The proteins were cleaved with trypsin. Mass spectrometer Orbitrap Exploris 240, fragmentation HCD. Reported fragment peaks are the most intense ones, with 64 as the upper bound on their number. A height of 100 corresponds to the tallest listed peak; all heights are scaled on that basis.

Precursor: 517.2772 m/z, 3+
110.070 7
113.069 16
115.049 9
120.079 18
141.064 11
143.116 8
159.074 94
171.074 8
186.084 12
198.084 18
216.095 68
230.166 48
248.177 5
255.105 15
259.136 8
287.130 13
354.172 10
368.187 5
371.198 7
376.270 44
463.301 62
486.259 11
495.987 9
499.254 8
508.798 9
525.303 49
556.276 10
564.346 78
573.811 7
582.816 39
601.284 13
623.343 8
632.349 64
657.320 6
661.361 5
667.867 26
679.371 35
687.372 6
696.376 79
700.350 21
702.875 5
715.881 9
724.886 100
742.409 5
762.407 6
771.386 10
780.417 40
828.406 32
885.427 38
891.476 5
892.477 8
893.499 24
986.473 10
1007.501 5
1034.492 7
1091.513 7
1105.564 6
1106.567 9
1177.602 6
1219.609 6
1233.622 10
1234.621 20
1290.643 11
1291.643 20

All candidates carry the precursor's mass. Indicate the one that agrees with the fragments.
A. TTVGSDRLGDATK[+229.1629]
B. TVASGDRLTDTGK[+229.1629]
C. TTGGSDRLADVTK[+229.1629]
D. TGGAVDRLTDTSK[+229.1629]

Option: D; peptide: TGGAVDRLTDTSK[+229.1629].

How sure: very high, 99%
Assignments: 376.270 y1 | 463.301 y2 | 564.346 y3 | 679.371 y4 | 780.417 y5 | 893.499 y6 | 525.303 y7²⁺ | 582.816 y8²⁺ | 632.349 y9²⁺ | 667.867 y10²⁺ | 696.376 y11²⁺ | 724.886 y12²⁺ | 159.074 b2 | 216.095 b3 | 287.130 b4 | 657.320 b7 | 986.473 b10 | 661.361 y4-H2O | 762.407 y5-H2O | 573.811 y8-H2O²⁺ | 623.343 y9-H2O²⁺ | 687.372 y11-H2O²⁺ | 715.881 y12-H2O²⁺ | 141.064 b2-H2O | 198.084 b3-H2O | 368.187 b5-H2O | 259.136 a4 | 115.049 internal-GG | 186.084 internal-GGA | 371.198 internal-VDR | 486.259 internal-DRLT | 230.166 whole tag